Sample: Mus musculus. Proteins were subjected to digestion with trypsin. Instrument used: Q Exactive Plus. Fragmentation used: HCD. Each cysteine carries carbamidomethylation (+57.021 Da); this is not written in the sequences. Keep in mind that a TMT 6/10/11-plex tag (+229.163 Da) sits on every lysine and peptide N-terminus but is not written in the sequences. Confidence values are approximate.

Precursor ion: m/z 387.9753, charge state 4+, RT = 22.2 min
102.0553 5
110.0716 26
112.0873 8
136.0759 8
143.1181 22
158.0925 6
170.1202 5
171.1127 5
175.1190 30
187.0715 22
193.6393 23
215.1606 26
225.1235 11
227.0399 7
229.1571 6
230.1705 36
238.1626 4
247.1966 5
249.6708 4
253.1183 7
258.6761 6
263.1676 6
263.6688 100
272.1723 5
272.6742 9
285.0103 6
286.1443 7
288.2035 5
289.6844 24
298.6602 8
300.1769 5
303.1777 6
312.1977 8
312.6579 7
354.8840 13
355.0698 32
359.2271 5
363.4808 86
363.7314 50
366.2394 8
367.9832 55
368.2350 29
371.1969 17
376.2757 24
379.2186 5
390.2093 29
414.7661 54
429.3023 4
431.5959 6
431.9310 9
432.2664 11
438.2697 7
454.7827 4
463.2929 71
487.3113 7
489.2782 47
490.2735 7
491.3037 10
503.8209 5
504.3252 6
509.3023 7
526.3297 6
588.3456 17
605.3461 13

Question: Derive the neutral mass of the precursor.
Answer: 1547.872 Da, the result of (m/z minus 1.00728) times 4.

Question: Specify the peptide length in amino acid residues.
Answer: Number of residues: 10.

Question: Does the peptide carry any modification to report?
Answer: Yes. The peptide carries the following: phosphorylation on S3.

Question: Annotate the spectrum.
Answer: 175.1190 = y1; 366.2394 = y5^2; 414.7661 = y6^2; 463.2929 = y7^2; 193.6393 = b1^2; 229.1571 = b2^2; 312.6579 = b3^2; 158.0925 = y1-NH3; 454.7827 = y7-NH3^2; 526.3297 = b3-H3PO4; 263.6688 = b3-H3PO4^2; 312.1977 = b4-H3PO4^2; 363.4808 = precursor-H3PO4^4; 112.0873 = immonium R-NH3; 230.1705 = whole tag; 363.7314 = precursor-H3PO4^4 13C

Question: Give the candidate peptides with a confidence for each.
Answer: RAS(ph)PPAAGKR [0.99]